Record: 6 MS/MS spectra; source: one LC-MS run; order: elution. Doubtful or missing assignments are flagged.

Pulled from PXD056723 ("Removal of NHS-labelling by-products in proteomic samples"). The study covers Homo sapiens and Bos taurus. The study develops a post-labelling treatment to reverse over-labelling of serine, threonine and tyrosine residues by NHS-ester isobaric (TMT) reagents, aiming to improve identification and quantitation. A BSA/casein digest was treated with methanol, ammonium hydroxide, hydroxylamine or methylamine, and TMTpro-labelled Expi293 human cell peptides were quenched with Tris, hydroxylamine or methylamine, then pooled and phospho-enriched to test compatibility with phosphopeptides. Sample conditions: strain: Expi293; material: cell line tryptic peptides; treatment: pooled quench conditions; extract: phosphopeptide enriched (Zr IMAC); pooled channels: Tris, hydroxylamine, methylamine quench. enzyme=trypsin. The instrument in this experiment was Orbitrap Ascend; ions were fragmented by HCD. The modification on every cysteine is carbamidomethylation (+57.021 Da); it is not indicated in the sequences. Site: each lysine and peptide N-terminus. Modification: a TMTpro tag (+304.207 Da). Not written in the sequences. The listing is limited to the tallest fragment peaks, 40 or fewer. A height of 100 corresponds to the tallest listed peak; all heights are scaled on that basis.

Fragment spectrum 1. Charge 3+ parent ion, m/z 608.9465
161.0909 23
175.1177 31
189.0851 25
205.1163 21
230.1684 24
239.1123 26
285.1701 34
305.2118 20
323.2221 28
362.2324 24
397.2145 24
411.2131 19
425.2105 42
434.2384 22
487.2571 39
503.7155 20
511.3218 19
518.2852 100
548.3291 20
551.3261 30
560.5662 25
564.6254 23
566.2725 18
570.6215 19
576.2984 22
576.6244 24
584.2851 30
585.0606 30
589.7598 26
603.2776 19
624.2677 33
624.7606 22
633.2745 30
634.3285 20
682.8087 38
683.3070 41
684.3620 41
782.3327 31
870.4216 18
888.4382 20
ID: GSS[+79.9663]PSHSATSVHTSV
Posterior probability: 70%
Also possible: GS[+79.9663]SPSHSATSVHTSV - 10%
Same sequence; the site is what is uncertain.
Fragment annotation for the first candidate:
205.1163  y2+
305.2118  cleaved tag
362.2324  b1+
425.2105  y4-H2O+
503.7155  b7-H2O++
518.2852  b3-H3PO4+
576.2984  precursor-H3PO4+++
589.7598  b9-H2O++
603.2776  precursor-NH3+++
633.2745  b10-H2O++
682.8087  b11-H2O++
683.3070  b11-H2O++ iso1
782.3327  b5-H2O+
870.4216  y9-H2O+
888.4382  y9+

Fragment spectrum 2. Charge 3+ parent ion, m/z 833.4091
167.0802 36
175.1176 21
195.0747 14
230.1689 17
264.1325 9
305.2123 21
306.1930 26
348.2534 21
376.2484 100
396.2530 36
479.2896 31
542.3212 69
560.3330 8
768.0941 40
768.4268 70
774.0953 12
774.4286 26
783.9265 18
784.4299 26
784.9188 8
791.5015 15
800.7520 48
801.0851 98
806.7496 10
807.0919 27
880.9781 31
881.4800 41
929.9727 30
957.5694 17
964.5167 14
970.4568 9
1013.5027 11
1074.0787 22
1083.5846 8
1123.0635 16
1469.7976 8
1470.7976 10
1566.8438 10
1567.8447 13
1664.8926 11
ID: APS[+79.9663]PPPPGSEAAPS[+79.9663]PSKR
Posterior probability: 90%
Fragment annotation:
175.1176  y1+
305.2123  cleaved tag
348.2534  a1+
376.2484  b1+
396.2530  y4++
479.2896  y6-H3PO4++
542.3212  b3-H3PO4+
783.9265  y13-H3PO4++
784.4299  y13-H3PO4++ iso1
791.5015  y4+
800.7520  precursor-H3PO4+++
801.0851  precursor-H3PO4+++ iso1
880.9781  y15-H3PO4++
881.4800  y15-H3PO4++ iso1
929.9727  y15++
957.5694  y6-H3PO4+
1469.7976  y12-H3PO4+
1470.7976  y12-H3PO4+ iso1
1566.8438  y13-H3PO4+
1567.8447  y13-H3PO4+ iso1

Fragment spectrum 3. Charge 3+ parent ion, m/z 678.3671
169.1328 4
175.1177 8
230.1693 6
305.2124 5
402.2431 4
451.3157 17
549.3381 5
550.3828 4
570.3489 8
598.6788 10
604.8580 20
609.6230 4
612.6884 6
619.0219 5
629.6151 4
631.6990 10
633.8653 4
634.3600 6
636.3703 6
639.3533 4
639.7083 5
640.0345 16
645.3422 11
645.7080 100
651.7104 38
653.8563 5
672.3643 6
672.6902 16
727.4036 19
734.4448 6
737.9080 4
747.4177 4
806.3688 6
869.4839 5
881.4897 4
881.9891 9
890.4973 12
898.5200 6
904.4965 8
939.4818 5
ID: RPLAPSGRS[+79.9663]PVEGLGR
Posterior probability: 90%
Fragment annotation:
175.1177  y1+
305.2124  cleaved tag
402.2431  y4+
570.3489  b8++
604.8580  b9-H3PO4++
645.7080  precursor-H3PO4+++
672.3643  precursor-H2O+++
672.6902  precursor-NH3+++
727.4036  y7+
737.9080  y15-H3PO4++

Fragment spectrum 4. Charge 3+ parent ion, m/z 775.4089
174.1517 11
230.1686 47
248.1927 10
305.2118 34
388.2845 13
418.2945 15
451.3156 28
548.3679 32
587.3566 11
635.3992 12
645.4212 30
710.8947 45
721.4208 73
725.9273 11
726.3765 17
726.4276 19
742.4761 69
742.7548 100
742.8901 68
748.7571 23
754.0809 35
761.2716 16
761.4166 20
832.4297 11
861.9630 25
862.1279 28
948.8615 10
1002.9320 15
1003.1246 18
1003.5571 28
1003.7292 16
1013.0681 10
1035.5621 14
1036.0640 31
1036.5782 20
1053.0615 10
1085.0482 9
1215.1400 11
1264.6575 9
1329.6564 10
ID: LSM[+15.9949]EDSKS[+79.9663]PPPK
Posterior probability: 60%
Also possible: LS[+79.9663]M[+15.9949]EDSKSPPPK - 15%; LSM[+15.9949]EDS[+79.9663]KSPPPK - 15%
Same sequence; the site is what is uncertain.
Fragment annotation for the first candidate:
305.2118  cleaved tag
418.2945  b1+
451.3156  y1+
548.3679  y2+
645.4212  y3+
742.4761  y4+
742.7548  precursor-H3PO4+++
742.8901  b8-H3PO4++
754.0809  precursor-CH4SO+++
832.4297  b5-CH4SO+

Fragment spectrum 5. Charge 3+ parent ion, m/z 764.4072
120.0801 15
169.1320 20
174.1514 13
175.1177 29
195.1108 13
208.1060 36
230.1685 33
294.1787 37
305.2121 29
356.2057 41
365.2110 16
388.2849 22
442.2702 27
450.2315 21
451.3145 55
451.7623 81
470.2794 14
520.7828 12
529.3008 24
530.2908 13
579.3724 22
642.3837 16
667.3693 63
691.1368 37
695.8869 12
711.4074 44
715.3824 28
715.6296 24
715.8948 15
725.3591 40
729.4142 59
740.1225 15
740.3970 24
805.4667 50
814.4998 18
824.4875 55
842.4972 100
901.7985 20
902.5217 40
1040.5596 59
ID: HSLSIPPVSS[+79.9663]PPEQK
Posterior probability: 70%
Also possible: HSLSIPPVS[+79.9663]SPPEQK - 25%
Same sequence; the site is what is uncertain.
Fragment annotation for the first candidate:
195.1108  internal-PP
294.1787  internal-PPV
305.2121  cleaved tag
356.2057  b4-H2O++
365.2110  b4++
442.2702  b1+
451.3145  y1+
451.7623  y5++
470.2794  b6++
529.3008  b2+
579.3724  y2+
642.3837  b3+
711.4074  b4-H2O+
725.3591  y10++
729.4142  b4+
805.4667  y4+
814.4998  a5+
824.4875  b5-H2O+
842.4972  b5+
902.5217  y5+

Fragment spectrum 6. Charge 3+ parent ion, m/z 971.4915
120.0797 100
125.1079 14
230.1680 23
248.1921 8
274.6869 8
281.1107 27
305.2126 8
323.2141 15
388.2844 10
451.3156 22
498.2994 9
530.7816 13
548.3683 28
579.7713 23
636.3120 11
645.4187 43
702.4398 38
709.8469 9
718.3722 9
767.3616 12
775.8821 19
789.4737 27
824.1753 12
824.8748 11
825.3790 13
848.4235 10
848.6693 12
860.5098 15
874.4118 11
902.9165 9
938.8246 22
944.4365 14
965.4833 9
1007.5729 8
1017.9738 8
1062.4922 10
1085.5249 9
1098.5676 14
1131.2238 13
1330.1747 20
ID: SSRS[+79.9663]QLDLFDDVGTFASGPPK
Posterior probability: 35%
Also possible: SS[+79.9663]RSQLDLFDDVGTFASGPPK - 35%; S[+79.9663]SRSQLDLFDDVGTFASGPPK - 30%
Same sequence; the site is what is uncertain.
Fragment annotation for the first candidate:
120.0797  imm F
274.6869  y2++
305.2126  cleaved tag
323.2141  y3++
451.3156  y1+
530.7816  b7-H3PO4++
548.3683  y2+
579.7713  b7++
636.3120  b8++
645.4187  y3+
702.4398  y4+
709.8469  b9++
718.3722  b10-H3PO4++
767.3616  b10++
775.8821  b11-H3PO4++
789.4737  y5+
824.8748  b11++
825.3790  b11++ iso1
860.5098  y6+
874.4118  b12++
902.9165  b13++
938.8246  precursor-H3PO4+++
944.4365  b14-H2O++
965.4833  precursor-H2O+++
1007.5729  y7+
1017.9738  b15-H2O++
1062.4922  b16++
1085.5249  b18-H3PO4++